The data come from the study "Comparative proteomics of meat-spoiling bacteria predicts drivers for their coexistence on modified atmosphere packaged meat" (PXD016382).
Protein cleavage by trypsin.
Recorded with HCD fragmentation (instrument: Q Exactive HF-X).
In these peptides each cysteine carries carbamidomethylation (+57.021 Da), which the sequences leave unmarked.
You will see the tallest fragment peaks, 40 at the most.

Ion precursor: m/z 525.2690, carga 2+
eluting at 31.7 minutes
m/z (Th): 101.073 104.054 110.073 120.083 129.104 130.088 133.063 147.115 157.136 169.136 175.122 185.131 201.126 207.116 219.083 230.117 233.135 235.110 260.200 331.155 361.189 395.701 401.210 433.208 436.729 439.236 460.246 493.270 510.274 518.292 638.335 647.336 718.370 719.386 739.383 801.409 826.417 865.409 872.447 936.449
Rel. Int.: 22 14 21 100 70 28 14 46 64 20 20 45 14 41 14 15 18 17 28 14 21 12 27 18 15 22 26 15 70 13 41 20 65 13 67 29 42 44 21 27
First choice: LAM[Oxidation]AEEELK
Match confidence: almost certain
Mods: oxidation on M3; Elemental formula: C44H76N10O17S; Theoretical neutral mass: 1048.5111 Da; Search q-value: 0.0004
Peak assignments: {"immonium M": 104.054, "y1-H2O": 129.104, "y1-NH3": 130.088, "y1": 147.115, "a2": 157.136, "b2": 185.131, "y2": 260.200, "y7-CH4SO++": 401.210, "y7++": 433.208, "precursor-CH4SO++": 493.270, "y4": 518.292, "y5": 647.336, "y6": 718.370, "y7-CH4SO": 801.409, "y7": 865.409, "y8-CH4SO": 872.447, "y8": 936.449}